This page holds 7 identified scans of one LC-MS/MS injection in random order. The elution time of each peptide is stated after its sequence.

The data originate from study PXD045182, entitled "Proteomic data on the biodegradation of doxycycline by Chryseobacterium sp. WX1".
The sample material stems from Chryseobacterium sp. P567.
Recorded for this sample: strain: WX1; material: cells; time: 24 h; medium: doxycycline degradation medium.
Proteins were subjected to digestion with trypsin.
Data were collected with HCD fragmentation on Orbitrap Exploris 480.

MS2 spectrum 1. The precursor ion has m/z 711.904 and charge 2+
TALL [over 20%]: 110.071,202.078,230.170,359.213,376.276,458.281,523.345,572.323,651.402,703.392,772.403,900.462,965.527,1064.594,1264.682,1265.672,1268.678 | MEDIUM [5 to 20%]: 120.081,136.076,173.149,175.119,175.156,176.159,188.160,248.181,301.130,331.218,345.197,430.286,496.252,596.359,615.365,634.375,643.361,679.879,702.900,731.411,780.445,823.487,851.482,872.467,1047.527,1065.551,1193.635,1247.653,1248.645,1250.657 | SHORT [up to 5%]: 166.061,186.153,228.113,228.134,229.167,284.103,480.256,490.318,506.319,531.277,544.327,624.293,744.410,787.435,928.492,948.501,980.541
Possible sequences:
#1 [TMT6plex]-EVNAEQFK[TMT6plex] (99%)
Peak labels: 230.170 tag ion, 359.213 b1, 376.276 y1, 772.403 b5, 703.392 p-17^2, 1064.594 y7, 965.527 y6, 900.462 b6, 523.345 y2, 572.323 b3, 651.402 y3, 458.281 b2, 851.482 y5, 331.218 a1, 780.445 y4, 643.361 b4, 430.286 a2, 1047.527 b7, 702.900 p-18^2, 120.081 imm. F, 615.365 a4, 634.375 y3-17, 872.467 a6, 544.327 a3, 744.410 a5, 506.319 y2-17, 948.501 y6-17
Eluted at 25.7 min

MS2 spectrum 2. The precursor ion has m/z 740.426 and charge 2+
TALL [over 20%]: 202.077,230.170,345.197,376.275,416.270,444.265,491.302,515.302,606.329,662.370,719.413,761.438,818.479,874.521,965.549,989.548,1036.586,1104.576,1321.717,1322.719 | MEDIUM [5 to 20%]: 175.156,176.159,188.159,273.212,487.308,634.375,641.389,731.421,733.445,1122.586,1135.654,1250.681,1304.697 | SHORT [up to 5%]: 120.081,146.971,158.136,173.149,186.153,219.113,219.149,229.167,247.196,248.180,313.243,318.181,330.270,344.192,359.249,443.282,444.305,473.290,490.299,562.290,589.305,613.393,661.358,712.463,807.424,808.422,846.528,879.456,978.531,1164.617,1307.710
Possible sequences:
#1 [TMT6plex]-DVAFVIDDK[TMT6plex] (99%)
Peak labels: 376.275 y1, 345.197 b1, 662.370 b4, 230.170 tag ion, 515.302 b3, 491.302 y2, 761.438 b5, 444.265 b2, 719.413 y4, 989.548 b7, 1104.576 b8, 965.549 y6, 606.329 y3, 1036.586 y7, 818.479 y5, 874.521 b6, 416.270 a2, 1135.654 y8, 634.375 a4, 733.445 a5, 731.421 p-18^2, 487.308 a3, 318.181 internal VAF, 219.113 internal AF, 473.290 y2-18, 120.081 imm. F, 589.305 y3-17, 359.249 y1-17, 846.528 a6
Eluted at 35.4 min

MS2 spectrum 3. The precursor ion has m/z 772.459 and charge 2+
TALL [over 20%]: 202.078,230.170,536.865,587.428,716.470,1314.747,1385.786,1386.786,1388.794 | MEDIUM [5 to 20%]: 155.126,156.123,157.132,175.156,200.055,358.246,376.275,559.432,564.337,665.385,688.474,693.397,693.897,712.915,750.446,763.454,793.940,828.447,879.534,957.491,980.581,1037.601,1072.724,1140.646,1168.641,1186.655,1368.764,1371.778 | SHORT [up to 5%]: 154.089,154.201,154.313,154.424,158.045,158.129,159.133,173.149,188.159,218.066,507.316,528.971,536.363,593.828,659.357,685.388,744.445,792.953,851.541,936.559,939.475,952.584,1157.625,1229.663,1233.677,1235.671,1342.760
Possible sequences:
#1 [TMT6plex]-K[TMT6plex]EYTGMK[TMT6plex] (99%)
Peak labels: 230.170 tag ion, 587.428 b1, 716.470 b2, 957.491 y6, 828.447 y5, 376.275 y1, 763.454 p-18^2, 564.337 y3, 665.385 y4, 1168.641 b6, 879.534 b3, 980.581 b4, 1037.601 b5, 1140.646 a6, 559.432 a1, 688.474 a2, 851.541 a3, 507.316 y2, 952.584 a4, 939.475 y6-18
Eluted at 20.0 min

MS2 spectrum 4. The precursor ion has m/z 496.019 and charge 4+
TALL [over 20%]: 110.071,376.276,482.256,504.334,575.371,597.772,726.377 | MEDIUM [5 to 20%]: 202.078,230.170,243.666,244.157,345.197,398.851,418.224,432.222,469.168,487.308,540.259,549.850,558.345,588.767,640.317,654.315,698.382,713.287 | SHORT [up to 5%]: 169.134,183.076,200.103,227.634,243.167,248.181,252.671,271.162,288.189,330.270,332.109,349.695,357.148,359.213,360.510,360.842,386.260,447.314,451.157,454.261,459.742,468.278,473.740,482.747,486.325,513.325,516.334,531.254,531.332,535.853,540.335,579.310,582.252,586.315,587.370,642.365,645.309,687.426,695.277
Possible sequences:
#1 [TMT6plex]-DHPFHTDDLVAQK[TMT6plex] (99%)
Peak labels: 597.772 b8^2, 376.276 y1, 575.371 y3, 504.334 y2, 482.256 b2, 110.071 imm. H, 726.377 b4, 230.170 tag ion, 654.315 b9^2, 588.767 b8-18^2, 487.308 y2-17, 345.197 b1, 540.259 b7^2, 432.222 b5^2, 469.168 internal HTDD, 398.851 b8^3, 244.157 y2-17^2, 698.382 a4, 558.345 y3-17, 713.287 internal PFHTDD, 473.740 b6-18^2, 454.261 a2, 579.310 b3, 482.747 b6^2, 200.103 internal AQ, 531.254 b7-18^2, 252.671 y2^2, 332.109 internal TDD, 645.309 b9-18^2, 486.325 y2-18, 360.842 b7^3+i, 288.189 y3^2, 360.510 b7^3
Eluted at 23.4 min

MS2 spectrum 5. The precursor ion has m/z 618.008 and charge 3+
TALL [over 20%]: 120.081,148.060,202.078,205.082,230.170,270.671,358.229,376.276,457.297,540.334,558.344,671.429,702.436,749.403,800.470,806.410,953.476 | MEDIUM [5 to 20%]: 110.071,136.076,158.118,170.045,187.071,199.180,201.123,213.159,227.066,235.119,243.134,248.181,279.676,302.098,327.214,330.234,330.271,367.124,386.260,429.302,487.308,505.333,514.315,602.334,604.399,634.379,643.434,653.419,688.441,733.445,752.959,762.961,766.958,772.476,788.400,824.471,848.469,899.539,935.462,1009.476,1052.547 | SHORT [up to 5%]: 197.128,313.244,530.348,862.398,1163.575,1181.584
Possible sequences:
#1 [TMT6plex]-QVTIEVFK[TMT6plex]EDGE (99%)
Peak labels: 800.470 b5, 558.344 b3, 230.170 tag ion, 120.081 imm. F, 671.429 b4, 953.476 y6, 806.410 y5, 457.297 b2, 540.334 b3-18, 358.229 b1, 148.060 y1, 749.403 internal FK[TMT6plex]ED, 702.436 b8^2, 205.082 y2, 899.539 b6, 505.333 internal FK[TMT6plex], 602.334 internal K[TMT6plex]ED, 1052.547 y7, 824.471 b10^2, 187.071 y2-18, 653.419 b4-18, 634.379 internal FK[TMT6plex]E, 766.958 b9^2, 935.462 y6-18, 604.399 internal VFK[TMT6plex], 243.134 internal IE, 330.234 a1, 733.445 internal EVFK[TMT6plex], 772.476 a5, 643.434 a4, 487.308 internal K[TMT6plex]E, 201.123 internal VT, 429.302 a2, 788.400 y5-18, 302.098 y3-18, 1163.575 y8-18, 1181.584 y8, 530.348 a3
Eluted at 35.2 min

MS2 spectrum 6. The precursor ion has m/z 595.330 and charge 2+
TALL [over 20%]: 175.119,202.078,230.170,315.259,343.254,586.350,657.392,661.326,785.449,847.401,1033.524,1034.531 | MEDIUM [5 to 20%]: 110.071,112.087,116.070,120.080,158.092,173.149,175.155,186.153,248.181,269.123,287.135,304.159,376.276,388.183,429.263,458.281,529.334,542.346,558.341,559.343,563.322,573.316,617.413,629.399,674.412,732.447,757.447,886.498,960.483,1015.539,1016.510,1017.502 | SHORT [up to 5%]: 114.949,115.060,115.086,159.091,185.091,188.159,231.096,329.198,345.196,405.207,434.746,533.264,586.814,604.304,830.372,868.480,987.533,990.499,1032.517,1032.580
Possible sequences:
#1 [TMT6plex]-LWGAQTER (99%)
Peak labels: 230.170 tag ion, 175.119 y1, 847.401 y7, 343.254 b1, 315.259 a1, 657.392 b4, 785.449 b5, 661.326 y6, 586.350 b3, 529.334 b2, 886.498 b6, 1015.539 b7, 158.092 y1-17, 388.183 y3-17, 112.087 imm. R-17, 629.399 a4, 287.135 y2-17, 304.159 y2, 159.091 imm. W, 231.096 internal TE, 830.372 y7-17, 868.480 b6-18, 533.264 y4, 586.814 p-17^2, 405.207 y3, 604.304 y5
Eluted at 24.9 min

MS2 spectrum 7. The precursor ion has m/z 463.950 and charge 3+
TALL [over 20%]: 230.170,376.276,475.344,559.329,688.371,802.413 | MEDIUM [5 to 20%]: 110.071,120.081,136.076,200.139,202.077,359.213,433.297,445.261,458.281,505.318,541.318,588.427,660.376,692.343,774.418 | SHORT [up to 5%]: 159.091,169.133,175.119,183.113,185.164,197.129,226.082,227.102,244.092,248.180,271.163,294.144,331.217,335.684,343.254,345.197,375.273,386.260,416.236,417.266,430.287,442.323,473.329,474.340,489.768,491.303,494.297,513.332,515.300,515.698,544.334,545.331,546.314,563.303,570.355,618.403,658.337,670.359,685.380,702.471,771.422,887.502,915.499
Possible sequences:
#1 [TMT6plex]-EVTENLVK[TMT6plex] (99%)
Peak labels: 376.276 y1, 475.344 y2, 802.413 b5, 688.371 b4, 230.170 tag ion, 559.329 b3, 458.281 b2, 541.318 b3-18, 359.213 b1, 774.418 a5, 588.427 y3, 660.376 a4, 226.082 internal EN-18, 430.287 a2, 670.359 b4-18, 915.499 b6, 331.217 a1, 887.502 a6, 244.092 internal EN, 702.471 y4
Eluted at 27.1 min